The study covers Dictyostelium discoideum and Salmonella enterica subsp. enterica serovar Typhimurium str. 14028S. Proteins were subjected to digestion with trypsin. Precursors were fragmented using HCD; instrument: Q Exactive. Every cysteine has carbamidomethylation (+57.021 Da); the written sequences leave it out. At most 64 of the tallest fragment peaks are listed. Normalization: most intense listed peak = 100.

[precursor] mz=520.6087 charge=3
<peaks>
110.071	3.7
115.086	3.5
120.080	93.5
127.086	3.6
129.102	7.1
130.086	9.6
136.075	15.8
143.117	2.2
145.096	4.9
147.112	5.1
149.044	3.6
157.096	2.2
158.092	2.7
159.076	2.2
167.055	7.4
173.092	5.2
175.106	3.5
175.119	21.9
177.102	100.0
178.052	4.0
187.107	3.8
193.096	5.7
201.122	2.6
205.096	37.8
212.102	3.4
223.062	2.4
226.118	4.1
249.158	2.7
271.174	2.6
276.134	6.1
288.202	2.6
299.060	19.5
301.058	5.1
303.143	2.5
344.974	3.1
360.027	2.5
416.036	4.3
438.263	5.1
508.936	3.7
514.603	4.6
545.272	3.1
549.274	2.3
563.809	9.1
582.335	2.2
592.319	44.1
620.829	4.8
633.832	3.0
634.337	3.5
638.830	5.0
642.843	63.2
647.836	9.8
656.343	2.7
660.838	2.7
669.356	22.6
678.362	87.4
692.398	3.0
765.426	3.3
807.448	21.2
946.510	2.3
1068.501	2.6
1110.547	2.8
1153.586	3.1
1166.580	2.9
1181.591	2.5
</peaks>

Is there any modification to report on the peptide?
No, none.

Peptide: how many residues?
Residues: 13.

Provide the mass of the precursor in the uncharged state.
Subtract 1.00728 from the m/z and multiply the result by 3: 1558.804 Da.

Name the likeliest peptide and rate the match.
- GFATGYRPQFFIR, 99%

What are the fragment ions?
* 177.102 = a2
* 120.080 = immonium F
* 678.362 = y11 2+
* 642.843 = y10 2+
* 592.319 = y9 2+
* 205.096 = b2
* 669.356 = y11-H2O 2+
* 175.119 = y1
* 807.448 = y6
* 136.075 = immonium Y
* 563.809 = y8 2+
* 276.134 = b3
* 173.092 = int. AT
* 145.096 = int. AT-CO
* 514.603 = prec-H2O 3+
* 226.118 = int. PQ
* 634.337 = y10-H2O 2+ isotope
* 633.832 = y10-H2O 2+
* 158.092 = y1-NH3
* 271.174 = y2-NH3
* 288.202 = y2
* 159.076 = int. TG
* 582.335 = y4

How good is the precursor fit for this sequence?
theoretical_mz=520.6088; error=-0.1 ppm.

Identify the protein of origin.
Elongation factor Tu, mitochondrial (tufm, Q54HB2, Dictyostelium discoideum), residues 352 to 364.

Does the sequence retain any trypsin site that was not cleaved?
No, none.

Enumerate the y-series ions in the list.
y1, y2, y4, y6, y8, y9, y10 and y11.